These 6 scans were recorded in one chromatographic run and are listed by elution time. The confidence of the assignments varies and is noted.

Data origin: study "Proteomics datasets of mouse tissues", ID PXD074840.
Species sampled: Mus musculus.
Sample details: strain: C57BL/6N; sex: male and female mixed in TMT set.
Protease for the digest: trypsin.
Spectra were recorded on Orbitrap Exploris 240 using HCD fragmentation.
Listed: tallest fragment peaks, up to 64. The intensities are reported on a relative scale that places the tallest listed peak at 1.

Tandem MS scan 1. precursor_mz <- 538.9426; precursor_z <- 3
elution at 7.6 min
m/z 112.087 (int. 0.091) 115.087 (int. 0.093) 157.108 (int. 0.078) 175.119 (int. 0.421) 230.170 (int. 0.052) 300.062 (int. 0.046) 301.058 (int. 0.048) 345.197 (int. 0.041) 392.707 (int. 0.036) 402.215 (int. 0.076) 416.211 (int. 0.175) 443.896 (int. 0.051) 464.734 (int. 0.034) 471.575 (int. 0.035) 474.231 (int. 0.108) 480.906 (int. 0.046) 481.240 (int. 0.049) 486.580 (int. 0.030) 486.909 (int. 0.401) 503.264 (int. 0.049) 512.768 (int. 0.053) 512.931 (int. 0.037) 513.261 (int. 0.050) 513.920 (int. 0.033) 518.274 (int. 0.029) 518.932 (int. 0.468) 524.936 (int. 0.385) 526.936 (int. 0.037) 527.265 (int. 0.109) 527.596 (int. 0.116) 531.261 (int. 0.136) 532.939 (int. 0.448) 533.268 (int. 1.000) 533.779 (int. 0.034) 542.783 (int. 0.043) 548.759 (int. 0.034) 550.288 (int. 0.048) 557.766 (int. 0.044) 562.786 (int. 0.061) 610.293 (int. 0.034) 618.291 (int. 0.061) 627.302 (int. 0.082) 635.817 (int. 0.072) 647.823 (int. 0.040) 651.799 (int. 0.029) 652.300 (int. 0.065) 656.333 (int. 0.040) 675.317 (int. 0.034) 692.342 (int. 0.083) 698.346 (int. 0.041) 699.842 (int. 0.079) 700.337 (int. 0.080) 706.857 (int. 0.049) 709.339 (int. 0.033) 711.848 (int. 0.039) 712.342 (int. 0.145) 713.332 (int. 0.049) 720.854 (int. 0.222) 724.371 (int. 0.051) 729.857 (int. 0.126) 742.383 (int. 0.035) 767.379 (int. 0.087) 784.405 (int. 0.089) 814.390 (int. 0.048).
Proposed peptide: (tmt)-DGESGRPGRP(ox)GER
Match confidence: 0.70
Lower-ranked matches: -
Observed mass: 1613.806 Da
Marked peaks: 112.09 Imm-R-NH3, 157.11 y1-H2O, 175.12 y1, 230.17 intact tag, 345.20 b1, 392.71 y7^2, 402.22 b2, 416.21 b6^2, 464.73 b7^2, 474.23 y4, 503.26 a3, 531.26 b3, 532.94 prec-H2O^3, 533.27 prec-NH3^3, 533.78 y10-H2O^2, 542.78 y10^2, 562.79 b9-NH3^2, 610.29 internal PGRP(ox)GE, 618.29 b4, 627.30 y12-NH3^2, 635.82 y12^2, 647.82 b11-NH3^2, 656.33 b11^2, 675.32 b5, 711.85 b12-H2O^2, 712.34 b12-NH3^2, 720.85 b12^2, 767.38 y7-NH3, 784.41 y7, 814.39 b6-NH3

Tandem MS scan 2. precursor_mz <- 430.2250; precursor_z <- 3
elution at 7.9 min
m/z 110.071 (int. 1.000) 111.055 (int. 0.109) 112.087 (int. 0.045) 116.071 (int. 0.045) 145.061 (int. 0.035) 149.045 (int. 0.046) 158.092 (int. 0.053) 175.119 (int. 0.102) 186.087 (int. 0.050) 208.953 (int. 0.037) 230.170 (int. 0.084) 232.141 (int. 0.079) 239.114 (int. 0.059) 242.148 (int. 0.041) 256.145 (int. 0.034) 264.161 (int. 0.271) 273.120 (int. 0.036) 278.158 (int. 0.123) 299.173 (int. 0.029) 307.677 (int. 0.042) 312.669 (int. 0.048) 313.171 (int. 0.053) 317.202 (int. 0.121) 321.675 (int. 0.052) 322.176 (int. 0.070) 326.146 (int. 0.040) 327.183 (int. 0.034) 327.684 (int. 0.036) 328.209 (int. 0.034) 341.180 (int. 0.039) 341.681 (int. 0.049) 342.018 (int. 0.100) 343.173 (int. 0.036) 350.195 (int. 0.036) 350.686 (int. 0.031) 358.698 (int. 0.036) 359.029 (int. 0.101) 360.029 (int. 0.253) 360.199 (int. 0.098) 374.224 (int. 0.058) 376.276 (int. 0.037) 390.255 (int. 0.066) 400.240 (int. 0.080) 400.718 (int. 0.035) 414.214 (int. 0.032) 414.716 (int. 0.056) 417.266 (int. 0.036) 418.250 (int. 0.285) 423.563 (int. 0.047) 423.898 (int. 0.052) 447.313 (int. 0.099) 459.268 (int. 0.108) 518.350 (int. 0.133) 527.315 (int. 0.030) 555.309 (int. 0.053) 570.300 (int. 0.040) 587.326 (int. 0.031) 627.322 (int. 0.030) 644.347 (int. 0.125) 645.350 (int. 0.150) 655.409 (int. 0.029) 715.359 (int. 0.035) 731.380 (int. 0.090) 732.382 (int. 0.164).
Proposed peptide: THEEHHAAK(tmt)
Match confidence: 0.65
Lower-ranked matches: -
Observed mass: 1287.653 Da
Marked peaks: 110.07 Imm-H, 111.06 b2-H2O^2, 230.17 intact tag, 239.11 b2, 328.21 y4^2, 376.28 y1, 447.31 y2, 518.35 y3, 655.41 y4

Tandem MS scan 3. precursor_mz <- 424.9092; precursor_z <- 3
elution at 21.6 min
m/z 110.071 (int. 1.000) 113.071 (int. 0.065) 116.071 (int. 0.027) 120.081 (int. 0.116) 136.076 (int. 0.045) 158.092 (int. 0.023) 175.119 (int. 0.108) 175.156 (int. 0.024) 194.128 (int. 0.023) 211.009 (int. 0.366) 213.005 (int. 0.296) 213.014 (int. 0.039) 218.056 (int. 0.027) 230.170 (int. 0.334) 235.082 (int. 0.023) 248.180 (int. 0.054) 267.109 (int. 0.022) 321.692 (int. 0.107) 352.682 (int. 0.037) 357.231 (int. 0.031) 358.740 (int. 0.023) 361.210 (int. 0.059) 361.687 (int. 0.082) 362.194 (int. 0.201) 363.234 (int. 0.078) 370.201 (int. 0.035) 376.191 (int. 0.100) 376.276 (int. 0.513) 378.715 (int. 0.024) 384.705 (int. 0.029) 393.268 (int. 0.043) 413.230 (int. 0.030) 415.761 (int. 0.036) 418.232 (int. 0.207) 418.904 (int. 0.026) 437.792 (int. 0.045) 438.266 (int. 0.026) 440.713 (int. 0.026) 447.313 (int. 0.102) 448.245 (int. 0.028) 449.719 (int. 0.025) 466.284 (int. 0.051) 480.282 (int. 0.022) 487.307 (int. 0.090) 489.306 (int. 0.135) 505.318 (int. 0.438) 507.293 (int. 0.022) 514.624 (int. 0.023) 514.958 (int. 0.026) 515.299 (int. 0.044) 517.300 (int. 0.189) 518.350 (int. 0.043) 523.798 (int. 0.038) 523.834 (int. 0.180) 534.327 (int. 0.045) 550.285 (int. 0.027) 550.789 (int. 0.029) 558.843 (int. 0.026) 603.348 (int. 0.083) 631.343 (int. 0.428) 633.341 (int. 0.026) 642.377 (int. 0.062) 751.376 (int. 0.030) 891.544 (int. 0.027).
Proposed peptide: (tmt)-MGVNHEK(tmt)
Match confidence: 0.99
Lower-ranked matches: -
Observed mass: 1271.706 Da
Marked peaks: 110.07 Imm-H, 230.17 intact tag, 267.11 internal HE, 321.69 y3^2, 361.21 b1, 370.20 y4-NH3^2, 376.19 b5-NH3^2, 376.28 y1, 378.72 y4^2, 384.71 b5^2, 418.23 b2, 418.90 prec-H2O^3, 440.71 b6-NH3^2, 448.25 y6-NH3^2, 487.31 y2-H2O, 489.31 a3, 505.32 y2, 517.30 b3, 603.35 a4, 631.34 b4, 642.38 y3, 751.38 b5-NH3

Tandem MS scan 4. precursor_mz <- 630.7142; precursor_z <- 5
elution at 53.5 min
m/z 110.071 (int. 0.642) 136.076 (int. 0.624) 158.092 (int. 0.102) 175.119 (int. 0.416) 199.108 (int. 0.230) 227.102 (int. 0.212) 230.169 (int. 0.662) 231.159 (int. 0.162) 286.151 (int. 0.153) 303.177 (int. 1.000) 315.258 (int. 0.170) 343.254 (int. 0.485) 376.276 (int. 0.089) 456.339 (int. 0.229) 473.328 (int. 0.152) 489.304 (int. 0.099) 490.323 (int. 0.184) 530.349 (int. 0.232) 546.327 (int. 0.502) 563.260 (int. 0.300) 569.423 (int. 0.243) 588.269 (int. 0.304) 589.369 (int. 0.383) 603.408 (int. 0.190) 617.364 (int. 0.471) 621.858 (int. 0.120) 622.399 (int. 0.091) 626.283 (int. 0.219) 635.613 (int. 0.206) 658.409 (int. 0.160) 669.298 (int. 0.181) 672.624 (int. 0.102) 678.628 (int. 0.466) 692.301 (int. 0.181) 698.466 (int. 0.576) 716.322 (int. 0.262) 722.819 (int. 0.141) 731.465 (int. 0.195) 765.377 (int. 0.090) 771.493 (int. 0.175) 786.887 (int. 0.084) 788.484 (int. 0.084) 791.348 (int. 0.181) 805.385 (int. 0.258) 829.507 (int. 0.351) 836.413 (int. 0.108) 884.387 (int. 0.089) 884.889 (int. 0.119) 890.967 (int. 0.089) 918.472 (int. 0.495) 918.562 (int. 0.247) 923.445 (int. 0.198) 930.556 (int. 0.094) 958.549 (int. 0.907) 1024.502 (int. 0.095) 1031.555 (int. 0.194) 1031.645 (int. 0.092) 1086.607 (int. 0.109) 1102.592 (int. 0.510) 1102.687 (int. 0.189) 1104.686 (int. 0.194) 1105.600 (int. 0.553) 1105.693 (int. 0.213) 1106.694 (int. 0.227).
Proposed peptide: K(tmt)MGAPEAGMAEYLFDK(tmt)HTLGHGDES
Match confidence: 0.25
Lower-ranked matches: -
Observed mass: 3148.535 Da
Marked peaks: 110.07 Imm-H, 136.08 Imm-Y, 230.17 intact tag, 489.30 b2, 546.33 b3, 589.37 a4, 617.36 b4, 1024.50 y16^2

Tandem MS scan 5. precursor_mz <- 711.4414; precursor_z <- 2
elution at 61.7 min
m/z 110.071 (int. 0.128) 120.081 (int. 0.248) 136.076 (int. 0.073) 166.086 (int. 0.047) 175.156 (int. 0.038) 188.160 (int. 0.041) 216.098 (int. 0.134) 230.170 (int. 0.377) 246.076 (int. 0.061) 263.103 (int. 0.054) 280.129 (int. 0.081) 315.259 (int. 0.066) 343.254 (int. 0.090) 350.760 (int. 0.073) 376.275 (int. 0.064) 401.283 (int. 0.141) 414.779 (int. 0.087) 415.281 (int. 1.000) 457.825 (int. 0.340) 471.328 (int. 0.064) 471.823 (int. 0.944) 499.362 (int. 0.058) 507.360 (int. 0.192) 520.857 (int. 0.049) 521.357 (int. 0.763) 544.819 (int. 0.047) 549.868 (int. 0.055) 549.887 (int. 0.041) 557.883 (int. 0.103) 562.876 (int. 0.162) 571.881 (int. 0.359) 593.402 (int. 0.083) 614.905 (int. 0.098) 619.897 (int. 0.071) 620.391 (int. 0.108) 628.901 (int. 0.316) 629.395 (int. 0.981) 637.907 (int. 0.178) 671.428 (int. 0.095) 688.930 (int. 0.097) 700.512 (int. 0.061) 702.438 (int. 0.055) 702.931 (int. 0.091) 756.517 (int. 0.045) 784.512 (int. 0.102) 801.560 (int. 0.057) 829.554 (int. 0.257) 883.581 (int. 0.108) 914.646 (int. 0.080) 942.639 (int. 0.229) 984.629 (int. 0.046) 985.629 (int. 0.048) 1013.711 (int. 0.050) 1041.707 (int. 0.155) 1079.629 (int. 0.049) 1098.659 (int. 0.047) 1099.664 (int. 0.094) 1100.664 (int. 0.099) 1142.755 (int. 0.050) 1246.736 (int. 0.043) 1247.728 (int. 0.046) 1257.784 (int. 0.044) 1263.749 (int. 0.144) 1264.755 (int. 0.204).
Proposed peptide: (tmt)-LK(tmt)EIVTNF
Match confidence: 0.99
Lower-ranked matches: -
Observed mass: 1420.868 Da
Marked peaks: 120.08 Imm-F, 166.09 y1, 216.10 internal TN, 230.17 intact tag, 263.10 y2-NH3, 280.13 y2, 315.26 a1, 343.25 b1, 471.82 b4^2, 521.36 b5^2, 562.88 b6-H2O^2, 571.88 b6^2, 619.90 b7-H2O^2, 620.39 b7-NH3^2, 628.90 b7^2, 700.51 b2, 702.44 prec-H2O^2, 702.93 prec-NH3^2, 801.56 a3, 829.55 b3, 914.65 a4, 942.64 b4, 1013.71 a5, 1041.71 b5, 1079.63 y7, 1142.76 b6

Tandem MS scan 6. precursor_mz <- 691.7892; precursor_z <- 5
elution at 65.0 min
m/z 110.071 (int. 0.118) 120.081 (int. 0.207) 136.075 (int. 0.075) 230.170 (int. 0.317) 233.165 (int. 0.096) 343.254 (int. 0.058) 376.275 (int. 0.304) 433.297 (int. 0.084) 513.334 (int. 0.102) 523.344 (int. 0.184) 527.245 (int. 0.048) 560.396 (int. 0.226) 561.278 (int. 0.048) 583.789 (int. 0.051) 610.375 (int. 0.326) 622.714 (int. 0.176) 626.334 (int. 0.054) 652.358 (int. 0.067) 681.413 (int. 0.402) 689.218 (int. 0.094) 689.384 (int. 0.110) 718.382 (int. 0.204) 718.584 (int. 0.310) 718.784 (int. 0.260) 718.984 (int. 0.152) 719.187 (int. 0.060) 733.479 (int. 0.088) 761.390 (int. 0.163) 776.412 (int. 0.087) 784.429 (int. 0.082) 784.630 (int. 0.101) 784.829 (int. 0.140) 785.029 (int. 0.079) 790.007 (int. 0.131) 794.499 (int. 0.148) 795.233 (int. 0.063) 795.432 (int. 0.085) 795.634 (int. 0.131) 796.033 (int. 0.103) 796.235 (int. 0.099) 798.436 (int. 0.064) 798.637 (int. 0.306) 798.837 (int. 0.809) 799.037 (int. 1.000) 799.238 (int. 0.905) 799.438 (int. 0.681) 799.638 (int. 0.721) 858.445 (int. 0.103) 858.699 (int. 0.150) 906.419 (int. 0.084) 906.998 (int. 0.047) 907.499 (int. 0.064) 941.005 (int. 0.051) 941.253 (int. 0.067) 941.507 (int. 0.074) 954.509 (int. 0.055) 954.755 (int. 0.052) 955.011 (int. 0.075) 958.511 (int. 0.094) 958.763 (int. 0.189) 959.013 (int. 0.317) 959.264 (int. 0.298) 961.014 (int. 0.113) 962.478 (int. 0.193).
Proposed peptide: (tmt)-IFNN(deam)GADLSGITEENAPLK(tmt)LSQAVHK(tmt)
Match confidence: 0.50
Lower-ranked matches: (tmt)-IFN(deam)NGADLSGITEENAPLK(tmt)LSQAVHK(tmt), probability 0.05
These differ only in where the modification sits.
Observed mass: 3453.910 Da
Marked peaks, assuming the first: 110.07 Imm-H, 120.08 Imm-F, 230.17 intact tag, 343.25 b1, 376.28 y1, 513.33 y2, 776.41 b5, 790.01 y10^2, 962.48 b7